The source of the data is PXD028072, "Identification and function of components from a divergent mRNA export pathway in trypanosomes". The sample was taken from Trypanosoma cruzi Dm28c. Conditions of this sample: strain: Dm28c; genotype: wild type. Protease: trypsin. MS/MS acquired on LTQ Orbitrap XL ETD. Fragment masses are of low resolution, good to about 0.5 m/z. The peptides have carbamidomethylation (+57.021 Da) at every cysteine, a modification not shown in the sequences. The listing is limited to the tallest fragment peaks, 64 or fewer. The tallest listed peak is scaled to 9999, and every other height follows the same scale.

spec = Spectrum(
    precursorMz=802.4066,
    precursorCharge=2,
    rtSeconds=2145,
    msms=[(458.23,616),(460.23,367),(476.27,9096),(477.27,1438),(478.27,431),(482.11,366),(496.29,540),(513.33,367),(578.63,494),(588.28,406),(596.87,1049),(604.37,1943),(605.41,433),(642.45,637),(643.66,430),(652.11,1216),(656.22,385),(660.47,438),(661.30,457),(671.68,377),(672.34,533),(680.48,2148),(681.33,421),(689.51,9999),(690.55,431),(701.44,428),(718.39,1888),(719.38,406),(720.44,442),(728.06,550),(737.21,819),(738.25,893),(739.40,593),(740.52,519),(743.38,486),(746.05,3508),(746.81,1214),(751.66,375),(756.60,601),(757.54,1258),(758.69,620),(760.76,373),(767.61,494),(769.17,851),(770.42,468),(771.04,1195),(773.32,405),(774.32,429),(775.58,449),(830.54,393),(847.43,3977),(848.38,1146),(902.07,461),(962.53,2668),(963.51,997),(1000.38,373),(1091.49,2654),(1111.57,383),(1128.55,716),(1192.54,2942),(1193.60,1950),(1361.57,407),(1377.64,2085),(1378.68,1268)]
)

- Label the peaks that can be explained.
  476.27 y4 | 604.37 y5 +K | 718.39 y6 +N | 847.43 y7 +E | 962.53 y8 +D | 1091.49 y9 +E | 1192.54 y10 +T | 596.87 y10++ | 1377.64 y12 +GQ | 689.51 y12++ | 746.05 y13++ +I | 513.33 b5 | 642.45 b6 +E | 1000.38 b9 +DEN | 1128.55 b10 +K | 458.23 y4-H2O | 701.44 y6-NH3 | 680.48 y12-H2O++ | 496.29 b5-NH3 | 1111.57 b10-NH3 | 477.27 y4 M+1 | 605.41 y5 M+1 | 719.38 y6 M+1 | 848.38 y7 M+1 | 963.51 y8 M+1 | 1193.60 y10 M+1 | 1378.68 y12 M+1

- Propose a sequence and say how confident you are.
  IIGQTEDENKPFGR
Reliability: 99%

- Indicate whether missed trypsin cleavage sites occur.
  None.

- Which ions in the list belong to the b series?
  b5, b6, b9 and b10.